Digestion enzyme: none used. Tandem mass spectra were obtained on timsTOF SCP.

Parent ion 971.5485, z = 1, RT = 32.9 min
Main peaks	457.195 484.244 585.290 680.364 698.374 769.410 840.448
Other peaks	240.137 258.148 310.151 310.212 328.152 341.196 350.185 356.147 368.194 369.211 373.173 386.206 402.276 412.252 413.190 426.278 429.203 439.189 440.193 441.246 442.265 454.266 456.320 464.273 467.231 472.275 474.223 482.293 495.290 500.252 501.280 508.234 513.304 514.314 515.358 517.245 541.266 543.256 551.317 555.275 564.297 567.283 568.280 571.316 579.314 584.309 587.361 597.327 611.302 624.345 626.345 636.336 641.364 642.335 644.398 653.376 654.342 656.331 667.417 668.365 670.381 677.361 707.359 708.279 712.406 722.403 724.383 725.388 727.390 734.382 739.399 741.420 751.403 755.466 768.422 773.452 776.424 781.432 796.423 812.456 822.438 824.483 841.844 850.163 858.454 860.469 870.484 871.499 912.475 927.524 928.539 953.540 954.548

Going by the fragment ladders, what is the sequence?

Neutral mass 970.541 Da (precursor m/z 971.5485, 1+).

For the y series, read from the C-terminus and start from water plus a proton (19.018):
y ion 515.358: +496.340 = a gap, left open
y ion 644.398: +129.040 = E
y ion 773.452: +129.054 = E
Step from the last y ion to MH+: 198.10 = a gap (could be P + T, in either order)

b-ion ladder, read starting at the N-terminus, from a single proton (1.007):
b ion 328.152: +327.145 = a gap, left open
b ion 457.195: +129.043 = E
b ion 585.290: +128.095 = K
b ion 698.374: +113.084 = L/I
b ion 769.410: +71.036 = A
b ion 840.448: +71.038 = A
Between the last b ion and the whole peptide (MH+ - H2O): 113.09 = L/I

From these steps alone: [198.10]EEKLAAL. L is written for L/I.

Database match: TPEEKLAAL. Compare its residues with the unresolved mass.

198.10: TP, 198.100 by calculation
The peptide's calculated mass is 970.534 Da.

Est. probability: 99%
Peaks accounted for:
| m/z | ion |
|---|---|
| 698.37 | b6 |
| 769.41 | b7 |
| 840.45 | b8 |
| 585.29 | b5 |
| 680.36 | b6-H2O |
| 457.20 | b4 |
| 484.24 | internal PEEK |
| 670.38 | a6 |
| 515.36 | y5 |
| 597.33 | internal PEEKL |
| 751.40 | b7-H2O |
| 668.37 | internal PEEKLA |
| 644.40 | y6 |
| 356.15 | internal PEE |
| 429.20 | a4 |
| 741.42 | a7 |
| 328.15 | b3 |
| 953.54 | precursor-H2O |
| 822.44 | b8-H2O |
| 442.27 | internal EKLA |
| 240.14 | internal EK-H2O |
| 812.46 | a8 |
| 773.45 | y7 |
| 258.15 | internal EK |
| 567.28 | b5-H2O |
| 439.19 | b4-H2O |